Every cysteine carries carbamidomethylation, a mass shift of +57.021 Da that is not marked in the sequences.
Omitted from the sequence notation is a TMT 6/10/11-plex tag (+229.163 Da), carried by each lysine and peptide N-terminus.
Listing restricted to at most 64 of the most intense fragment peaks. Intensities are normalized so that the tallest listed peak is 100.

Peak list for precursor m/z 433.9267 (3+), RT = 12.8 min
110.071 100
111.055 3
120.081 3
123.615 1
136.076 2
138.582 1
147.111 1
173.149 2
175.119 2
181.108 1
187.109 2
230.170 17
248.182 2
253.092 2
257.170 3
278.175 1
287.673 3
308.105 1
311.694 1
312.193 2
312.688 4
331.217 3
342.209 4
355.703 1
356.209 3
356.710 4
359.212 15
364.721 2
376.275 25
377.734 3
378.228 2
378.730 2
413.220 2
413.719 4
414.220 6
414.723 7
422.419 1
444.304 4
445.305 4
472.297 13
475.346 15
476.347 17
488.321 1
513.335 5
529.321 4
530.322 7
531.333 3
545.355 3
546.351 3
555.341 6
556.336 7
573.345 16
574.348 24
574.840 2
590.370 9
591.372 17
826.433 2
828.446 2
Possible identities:
1. EITHDVK (99%)
Calculated monoisotopic mass: 1298.7600 Da; Mass error: -1.3 ppm; Matched intensity: 56%; Bonds covered: 6 of 6; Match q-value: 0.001; From protein: Amyloid beta precursor like protein 2 (APLP2, Q06481); Taxon: Homo sapiens; Observed mass: 1298.758 Da
Ion assignments: [(110.071, "immonium H"), (230.170, "intact tag"), (253.092, "internal HD"), (331.217, "a1"), (355.703, "b4++"), (359.212, "b1"), (376.275, "y1"), (413.220, "b5++"), (444.304, "a2"), (472.297, "b2"), (475.346, "y2"), (545.355, "a3"), (573.345, "b3"), (590.370, "y3")]

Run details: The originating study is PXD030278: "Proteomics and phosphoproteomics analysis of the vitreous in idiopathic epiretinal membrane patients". Sample organism: Homo sapiens. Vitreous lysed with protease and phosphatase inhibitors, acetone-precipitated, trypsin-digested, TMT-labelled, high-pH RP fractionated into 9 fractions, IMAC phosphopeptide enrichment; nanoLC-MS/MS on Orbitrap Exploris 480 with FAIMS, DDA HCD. Conditions of this sample: material: vitreous humor. The protein sample was treated with trypsin for digestion. Setup: Orbitrap Exploris 480, HCD.